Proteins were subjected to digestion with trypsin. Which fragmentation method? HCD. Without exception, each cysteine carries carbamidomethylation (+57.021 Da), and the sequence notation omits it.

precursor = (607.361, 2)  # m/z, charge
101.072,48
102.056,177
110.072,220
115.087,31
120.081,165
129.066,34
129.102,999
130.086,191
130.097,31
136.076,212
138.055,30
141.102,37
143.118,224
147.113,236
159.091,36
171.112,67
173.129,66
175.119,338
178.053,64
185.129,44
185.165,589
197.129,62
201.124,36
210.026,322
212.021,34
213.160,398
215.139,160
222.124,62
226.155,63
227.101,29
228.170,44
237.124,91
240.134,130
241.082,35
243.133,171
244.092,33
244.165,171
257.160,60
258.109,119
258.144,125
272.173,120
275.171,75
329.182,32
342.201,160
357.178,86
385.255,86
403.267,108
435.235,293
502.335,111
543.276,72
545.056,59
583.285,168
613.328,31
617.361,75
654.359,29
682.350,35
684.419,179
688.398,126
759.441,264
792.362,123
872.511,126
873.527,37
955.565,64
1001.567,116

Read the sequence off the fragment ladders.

Precursor at m/z 607.361 and 2+, hence neutral mass 1212.707 Da.

y series, C-terminal residue first, counted from water plus a proton (19.018):
y1 147.113: +128.095 = K
y2 275.171: +128.058 = Q
y3 403.267: +128.096 = K
y4 502.335: +99.068 = V
y5 617.361: +115.026 = D
y6 688.398: +71.037 = A
y7 759.441: +71.043 = A
y8 872.511: +113.070 = L/I
y9 1001.567: +129.056 = E
Gap from the last y ion to MH+: 212.15 = a gap that may be L/I + V (this step gives no order)

b ladder, starting at 1.007 for a proton, read from the N-terminus:
b2 213.160: +212.153 = a gap that may be L/I + V (this step gives no order)
b3 342.201: +129.041 = E

Reading, N- to C-terminus: (212.153 Da)ELAADVKQK (unresolved stretches are given as masses). L stands for leucine or isoleucine, which have the same mass.

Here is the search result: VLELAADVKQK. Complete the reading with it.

The gap of 212.153 is VL, calculated 212.152.
The whole peptide comes to 1212.708 Da, against 1212.707 measured.

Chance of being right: 0.99
Assigned peaks: 101.072 (imm Q), 102.056 (imm E), 129.102 (y1-H2O), 130.086 (y1-NH3), 147.113 (y1), 185.165 (a2), 213.160 (b2), 257.160 (y2-H2O), 258.109 (internal-AAD), 258.144 (y2-NH3), 275.171 (y2), 342.201 (b3), 357.178 (internal-AADV), 385.255 (y3-H2O), 403.267 (y3), 502.335 (y4), 617.361 (y5), 688.398 (y6), 759.441 (y7), 872.511 (y8), 1001.567 (y9)